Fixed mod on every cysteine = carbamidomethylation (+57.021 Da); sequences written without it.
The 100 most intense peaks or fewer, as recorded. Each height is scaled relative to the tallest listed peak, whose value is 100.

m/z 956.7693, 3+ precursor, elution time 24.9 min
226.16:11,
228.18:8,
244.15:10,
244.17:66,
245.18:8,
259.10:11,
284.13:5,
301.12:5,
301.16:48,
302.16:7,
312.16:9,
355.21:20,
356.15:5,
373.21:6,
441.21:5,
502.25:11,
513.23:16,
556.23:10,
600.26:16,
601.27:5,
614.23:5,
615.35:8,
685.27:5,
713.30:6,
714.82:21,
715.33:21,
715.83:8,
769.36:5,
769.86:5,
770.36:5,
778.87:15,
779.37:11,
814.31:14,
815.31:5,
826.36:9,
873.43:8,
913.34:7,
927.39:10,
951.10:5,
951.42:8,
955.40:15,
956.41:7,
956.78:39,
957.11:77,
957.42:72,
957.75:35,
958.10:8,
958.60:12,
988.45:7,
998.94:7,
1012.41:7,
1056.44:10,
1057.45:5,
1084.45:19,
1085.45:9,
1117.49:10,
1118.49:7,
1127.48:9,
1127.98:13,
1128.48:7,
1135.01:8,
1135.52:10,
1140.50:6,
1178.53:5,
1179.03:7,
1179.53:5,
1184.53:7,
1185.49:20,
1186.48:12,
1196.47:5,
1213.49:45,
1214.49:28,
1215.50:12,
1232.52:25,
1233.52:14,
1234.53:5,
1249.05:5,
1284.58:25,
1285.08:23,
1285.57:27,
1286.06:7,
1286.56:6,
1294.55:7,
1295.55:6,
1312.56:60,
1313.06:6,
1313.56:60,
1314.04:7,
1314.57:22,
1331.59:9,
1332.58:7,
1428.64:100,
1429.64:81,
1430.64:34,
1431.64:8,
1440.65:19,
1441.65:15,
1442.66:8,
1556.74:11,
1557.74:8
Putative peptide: KGDPDSPEEEEVKPVDEDEELEEPK
Match confidence: 99%
Could also be: none found
Molecular formula: C120H186N28O53; Precursor error: +4.9 ppm; Intensity explained: 62%; Bonds covered: 16 of 24; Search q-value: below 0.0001; Protein: TnT (TpnT, A0A7D5FZP1); Precursor neutral mass: 2867.286 Da; Stretches of unproven order: K1-D3, P4-D5, P7-E8, E23-K25
Identified fragments:
- y3, 373.21
- y4, 502.25
- b5, 513.23
- int(PVDED), 556.23
- b6, 600.26
- b6+i, 601.27
- int(PEEEE), 614.23
- int(PVDEDE), 685.27
- int(PEEEEV), 713.30
- y12^2, 714.82
- y12^2+i, 715.33
- y12^2+2i, 715.83
- b14^2, 769.36
- b14^2+i, 769.86
- y13-NH3^2, 770.36
- y13^2, 778.87
- y13^2+i, 779.37
- b8, 826.36
- y7, 873.43
- parent-NH3^3, 951.10
- y8, 988.45
- b10, 1084.45
- b10+i, 1085.45
- y9, 1117.49
- y9+i, 1118.49
- b20^2, 1127.48
- b20^2+i, 1127.98
- b20^2+2i, 1128.48
- y19^2, 1135.01
- y19^2+i, 1135.52
- y20^2, 1178.53
- y20^2+i, 1179.03
- y20^2+2i, 1179.53
- a11, 1185.49
- a11+i, 1186.48
- b11-NH3, 1196.47
- b11, 1213.49
- b11+i, 1214.49
- b11+2i, 1215.50
- y10, 1232.52
- y10+i, 1233.52
- y10+2i, 1234.53
- y22^2, 1284.58
- y22^2+i, 1285.08
- y22^2+2i, 1285.57
- b12-H2O, 1294.55
- b12-H2O+i, 1295.55
- b12, 1312.56
- y11-H2O, 1313.56
- y11-H2O+i, 1314.57
- y11, 1331.59
- y11+i, 1332.58
- y12, 1428.64
- y12+i, 1429.64
- y12+2i, 1430.64
- y12+3i, 1431.64
- b13, 1440.65
- b13+i, 1441.65
- b13+2i, 1442.66
- y13, 1556.74
- y13+i, 1557.74

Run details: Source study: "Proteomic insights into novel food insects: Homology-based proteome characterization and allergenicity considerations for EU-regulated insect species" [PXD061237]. The sample: material: dried whole insect powder. Digestion of the proteins employed trypsin. Instrument: Q Exactive HF.